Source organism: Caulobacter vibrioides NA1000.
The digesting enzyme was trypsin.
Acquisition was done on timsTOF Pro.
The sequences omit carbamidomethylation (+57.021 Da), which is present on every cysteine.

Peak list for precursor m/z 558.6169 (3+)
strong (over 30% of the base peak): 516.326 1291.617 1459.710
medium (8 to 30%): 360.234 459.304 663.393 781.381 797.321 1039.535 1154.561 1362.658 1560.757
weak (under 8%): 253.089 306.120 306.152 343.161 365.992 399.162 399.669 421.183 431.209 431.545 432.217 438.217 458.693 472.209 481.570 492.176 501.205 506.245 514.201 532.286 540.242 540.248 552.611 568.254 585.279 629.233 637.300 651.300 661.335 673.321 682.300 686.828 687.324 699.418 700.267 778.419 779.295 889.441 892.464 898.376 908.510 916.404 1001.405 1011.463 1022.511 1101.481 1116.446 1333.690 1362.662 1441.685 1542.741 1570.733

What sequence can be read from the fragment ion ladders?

Precursor (3+) at m/z 558.6169: neutral mass 1672.829 Da.

Take water plus a proton (19.018) as the start and read the y series from the C-terminus:
y(n) 360.234: +341.216 = residues left unassigned
y(n) 459.304: +99.070 = V
y(n) 516.326: +57.022 = G
y(n) 663.393: +147.067 = F
y(n) 778.419: +115.026 = D
y(n) 892.464: +114.045 = N
y(n) 1039.535: +147.071 = F
y(n) 1154.561: +115.026 = D
y(n) 1291.617: +137.056 = H
y(n) 1362.658: +71.041 = A
y(n) 1459.710: +97.052 = P
y(n) 1560.757: +101.047 = T
From the final y ion to the whole peptide (MH+): 113.08 = L/I

Partial sequence: LTPAHDFNDFGV<341.216>. Any L could be I.

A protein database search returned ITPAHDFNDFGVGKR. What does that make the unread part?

- GKR: calculated 341.218, observed 341.216
Calculated mass 1672.832 Da; observed 1672.829 Da.

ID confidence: confident
Peak labels: 1459.710 = y13, 516.326 = y5, 1291.617 = y11, 663.393 = y6, 1560.757 = y14, 360.234 = y3, 1154.561 = y10, 1039.535 = y9, 459.304 = y4, 1362.658 = y12, 421.183 = int PAHD, 1542.741 = y14-H2O, 892.464 = y8, 568.254 = int PAHDF, 778.419 = y7, 1011.463 = b9, 514.201 = int HDFN, 552.611 = precursor-H2O(3+), 1022.511 = y9-NH3, 492.176 = int DFND, 673.321 = y12-NH3(2+)
Looks chimeric with: LNDLEPPYR (2+, m/z 558.79): 343.161 = b3, 532.286 = y4, 661.335 = y5, 889.441 = y7